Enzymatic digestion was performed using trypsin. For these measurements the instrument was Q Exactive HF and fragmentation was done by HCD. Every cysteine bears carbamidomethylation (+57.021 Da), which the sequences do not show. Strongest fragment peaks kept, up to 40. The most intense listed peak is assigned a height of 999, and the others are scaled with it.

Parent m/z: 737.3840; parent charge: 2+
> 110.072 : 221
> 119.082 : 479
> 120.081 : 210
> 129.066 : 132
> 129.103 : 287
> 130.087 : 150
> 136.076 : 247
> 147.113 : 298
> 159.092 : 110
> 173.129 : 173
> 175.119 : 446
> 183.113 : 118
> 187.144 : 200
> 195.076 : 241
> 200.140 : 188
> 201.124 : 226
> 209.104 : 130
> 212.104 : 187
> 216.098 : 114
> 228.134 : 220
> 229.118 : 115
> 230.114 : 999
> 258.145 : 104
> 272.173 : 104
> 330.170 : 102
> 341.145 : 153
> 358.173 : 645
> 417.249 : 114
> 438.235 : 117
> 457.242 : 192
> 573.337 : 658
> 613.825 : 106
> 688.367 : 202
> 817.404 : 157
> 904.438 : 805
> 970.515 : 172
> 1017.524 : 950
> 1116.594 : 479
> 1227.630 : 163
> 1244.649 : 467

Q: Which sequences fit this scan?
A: TQQVLSEDGVLER
Reliability: secure, 99%

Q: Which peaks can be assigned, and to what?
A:
173.129 internal LS-CO
175.119 y1
183.113 internal LS-H2O
200.140 internal QV-CO
201.124 internal LS
212.104 b2-H2O
228.134 internal QV
230.114 b2
330.170 internal LSE
341.145 b3-NH3
358.173 b3
417.249 y3
457.242 b4
573.337 y5
613.825 y11-H2O²⁺
688.367 y6
817.404 y7
904.438 y8
1017.524 y9
1116.594 y10
1227.630 y11-NH3
1244.649 y11